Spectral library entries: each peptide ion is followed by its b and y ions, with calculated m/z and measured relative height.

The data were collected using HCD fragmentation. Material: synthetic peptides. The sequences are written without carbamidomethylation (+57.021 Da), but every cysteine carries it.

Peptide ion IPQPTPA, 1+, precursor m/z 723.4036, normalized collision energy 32
(187.108, 999) = y2,
(211.144, 100) = b2,
(288.155, 80) = y3,
(339.203, 270) = b3,
(385.208, 410) = y4,
(436.255, 70) = b4,
(513.267, 60) = y5,
(537.303, 380) = b5,
(610.320, 280) = y6

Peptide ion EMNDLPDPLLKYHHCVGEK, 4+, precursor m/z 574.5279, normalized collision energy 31
(147.113, 80) = y1,
(261.090, 50) = b2,
(333.177, 70) = y3,
(365.171, 80) = y6^2,
(432.245, 40) = y4,
(433.701, 20) = y7^2,
(490.160, 30) = b4,
(494.262, 470) = y12^3,
(515.232, 40) = y8^2,
(532.605, 40) = y13^3,
(564.956, 480) = y14^3,
(579.280, 50) = y9^2,
(592.276, 70) = y5,
(602.650, 60) = y15^3,
(603.244, 20) = b5,
(635.822, 170) = y10^2,
(673.985, 40) = b17^3,
(692.364, 100) = y11^2,
(729.335, 100) = y6,
(740.890, 999) = y12^2,
(798.404, 200) = y13^2,
(846.930, 460) = y14^2,
(866.394, 60) = y7,
(903.472, 30) = y15^2,
(1029.457, 60) = y8,
(1157.552, 40) = y9,
(1270.636, 20) = y10

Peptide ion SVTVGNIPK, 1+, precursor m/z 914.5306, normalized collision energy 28
(244.166, 390) = y2,
(357.250, 120) = y3,
(528.314, 340) = y5,
(558.288, 569) = b6,
(627.382, 110) = y6,
(671.372, 999) = b7,
(728.430, 120) = y7

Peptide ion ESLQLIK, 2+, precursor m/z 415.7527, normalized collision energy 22
(147.113, 929) = y1,
(217.082, 50) = b2,
(251.173, 20) = y4^2,
(260.197, 539) = y2,
(307.715, 180) = y5^2,
(351.231, 50) = y6^2,
(373.281, 999) = y3,
(501.340, 569) = y4,
(571.309, 20) = b5,
(614.424, 280) = y5,
(701.456, 90) = y6

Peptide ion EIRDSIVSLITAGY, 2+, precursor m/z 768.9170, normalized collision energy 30
(182.081, 410) = y1,
(239.103, 619) = y2,
(310.140, 140) = y3,
(399.235, 120) = b3,
(411.187, 330) = y4,
(450.743, 210) = b8^2,
(507.285, 160) = b9^2,
(524.271, 160) = y5,
(563.827, 130) = b10^2,
(614.351, 350) = b11^2,
(714.378, 190) = b6,
(813.446, 549) = b7,
(900.479, 609) = b8,
(1013.563, 999) = b9,
(1126.647, 659) = b10,
(1227.694, 130) = b11

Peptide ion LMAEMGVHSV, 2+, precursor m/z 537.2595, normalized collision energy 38
(118.086, 100) = y1,
(205.118, 140) = y2,
(245.132, 400) = b2,
(316.169, 60) = b3,
(342.177, 999) = y3,
(441.246, 50) = y4,
(498.267, 150) = y5,
(629.308, 220) = y6,
(758.350, 110) = y7,
(829.387, 270) = y8,
(960.428, 60) = y9

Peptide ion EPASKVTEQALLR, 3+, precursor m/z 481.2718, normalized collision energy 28
(175.119, 190) = y1,
(201.147, 40) = y3^2,
(236.666, 10) = y4^2,
(288.203, 300) = y2,
(300.695, 40) = y5^2,
(401.287, 579) = y3,
(472.324, 999) = y4,
(529.322, 110) = y9^2,
(572.838, 200) = y10^2,
(600.383, 579) = y5,
(608.356, 350) = y11^2,
(656.883, 20) = y12^2,
(729.425, 160) = y6,
(830.473, 180) = y7,
(929.541, 100) = y8

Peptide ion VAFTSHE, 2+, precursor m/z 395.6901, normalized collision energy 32
(171.113, 360) = b2,
(285.119, 999) = y2,
(310.637, 40) = y5^2,
(372.151, 539) = y3,
(473.199, 480) = y4,
(620.267, 420) = y5,
(691.305, 330) = y6